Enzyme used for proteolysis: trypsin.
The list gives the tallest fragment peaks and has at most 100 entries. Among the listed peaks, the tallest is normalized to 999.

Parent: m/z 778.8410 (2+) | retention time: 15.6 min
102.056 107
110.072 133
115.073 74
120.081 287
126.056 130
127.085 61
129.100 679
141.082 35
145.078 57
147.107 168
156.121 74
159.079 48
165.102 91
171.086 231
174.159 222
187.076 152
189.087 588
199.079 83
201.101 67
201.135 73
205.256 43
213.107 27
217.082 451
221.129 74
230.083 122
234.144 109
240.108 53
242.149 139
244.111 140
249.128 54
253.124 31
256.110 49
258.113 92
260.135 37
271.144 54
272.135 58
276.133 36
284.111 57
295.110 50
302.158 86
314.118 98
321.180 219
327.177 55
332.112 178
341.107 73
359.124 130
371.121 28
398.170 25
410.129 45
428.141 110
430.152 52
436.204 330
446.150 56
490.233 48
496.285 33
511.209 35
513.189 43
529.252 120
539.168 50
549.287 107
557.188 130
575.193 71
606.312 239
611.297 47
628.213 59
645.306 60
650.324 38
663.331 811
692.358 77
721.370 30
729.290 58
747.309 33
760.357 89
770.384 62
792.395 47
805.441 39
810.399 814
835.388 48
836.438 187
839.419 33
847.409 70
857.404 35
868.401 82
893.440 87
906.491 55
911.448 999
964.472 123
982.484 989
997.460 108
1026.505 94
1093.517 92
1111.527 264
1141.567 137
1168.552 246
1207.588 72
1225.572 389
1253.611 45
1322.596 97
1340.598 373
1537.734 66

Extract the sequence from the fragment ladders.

The 2+ precursor at m/z 778.8410 corresponds to a neutral mass of 1555.667 Da.

y series, reading in from the C-terminus, initial value water plus a proton (19.018):
y2 234.144: +215.126 = a gap (could be K + S, in either order)
y3 321.180: +87.036 = S
y4 436.204: +115.024 = D
y5 549.287: +113.083 = L/I
y6 606.312: +57.025 = G
y7 663.331: +57.019 = G
y8 810.399: +147.068 = F
y9 911.448: +101.049 = T
y10 982.484: +71.036 = A
y11 1111.527: +129.043 = E
y12 1168.552: +57.025 = G
y13 1225.572: +57.020 = G
y14 1340.598: +115.026 = D
MH+ minus the last y ion: 216.08 = a gap (could be C + L/I, or D + T, or E + S, in either order)

We read the b series from the N-terminus, starting from a proton (1.007):
b2 217.082: +216.075 = a gap (could be C + L/I, or D + T, or E + S, in either order)
b3 332.112: +115.030 = D
b 446.150: +114.038 = tentatively N, or G + G
b 575.193: +129.043 = E

So far the sequence reads <216.075>DGGEATFGGLDS<215.126>, with masses in place of the unread parts. L is written for L/I.

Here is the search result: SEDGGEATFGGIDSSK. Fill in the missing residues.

- SE: calculated 216.075, observed 216.075
- SK: calculated 215.127, observed 215.126
The peptide's calculated mass is 1555.664 Da.

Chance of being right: 0.99
Annotated peaks: 234.14 y2, 321.18 y3, 436.20 y4, 549.29 y5, 606.31 y6, 663.33 y7, 810.40 y8, 911.45 y9, 982.48 y10, 1111.53 y11, 1168.55 y12, 1225.57 y13, 1340.60 y14, 217.08 b2, 332.11 b3, 446.15 b5, 575.19 b6, 792.40 y8-H2O, 893.44 y9-H2O, 964.47 y10-H2O, 1093.52 y11-H2O, 1322.60 y14-H2O, 371.12 b4-H2O, 428.14 b5-H2O, 557.19 b6-H2O, 628.21 b7-H2O, 189.09 a2, 102.06 Imm-E, 120.08 Imm-F